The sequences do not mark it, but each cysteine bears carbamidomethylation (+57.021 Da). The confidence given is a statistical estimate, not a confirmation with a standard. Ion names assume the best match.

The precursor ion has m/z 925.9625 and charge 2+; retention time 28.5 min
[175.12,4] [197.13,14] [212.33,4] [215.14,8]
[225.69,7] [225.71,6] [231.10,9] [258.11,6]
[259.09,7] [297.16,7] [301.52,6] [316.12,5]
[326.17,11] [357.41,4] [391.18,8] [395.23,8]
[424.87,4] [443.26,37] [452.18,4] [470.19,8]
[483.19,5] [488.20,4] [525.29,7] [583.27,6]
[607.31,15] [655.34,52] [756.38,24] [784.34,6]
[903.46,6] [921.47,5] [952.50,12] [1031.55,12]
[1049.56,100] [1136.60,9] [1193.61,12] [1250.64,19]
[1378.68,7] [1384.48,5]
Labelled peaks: 443.26: y5 | 655.34: y7 +PN[Deamidated] | 756.38: y8 +T | 952.50: y10 +PV | 1049.56: y11 +P | 525.29: y11++ | 1136.60: y12 +S | 1193.61: y13 +G | 1250.64: y14 +G | 1378.68: y16 +GA | 215.14: b2 +IT | 1031.55: y11-H2O | 197.13: b2-H2O | 326.17: b3-H2O | 583.27: b6-H2O | 784.34: b9-H2O | 231.10: internal TE | 258.11: internal EGA | 297.16: internal GPAA | 316.12: internal EEG | 395.23: internal PPVT | 607.31: internal PPVTPN[Deamidated]
First choice: ITEEGAGGSPPVTPN[Deamidated]GPAAK 0.98
PTMs: deamidation on N15
Precursor mass error: +2.5 ppm
Explained intensity: 82%
Bond coverage: 10 of 19
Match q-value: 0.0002

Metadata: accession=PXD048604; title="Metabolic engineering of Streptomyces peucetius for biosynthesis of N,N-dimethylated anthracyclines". Biological source: Streptomyces peucetius subsp. caesius. The protease used was trypsin. The peptide ions were fragmented by HCD; the mass spectrometer was Q Exactive HF.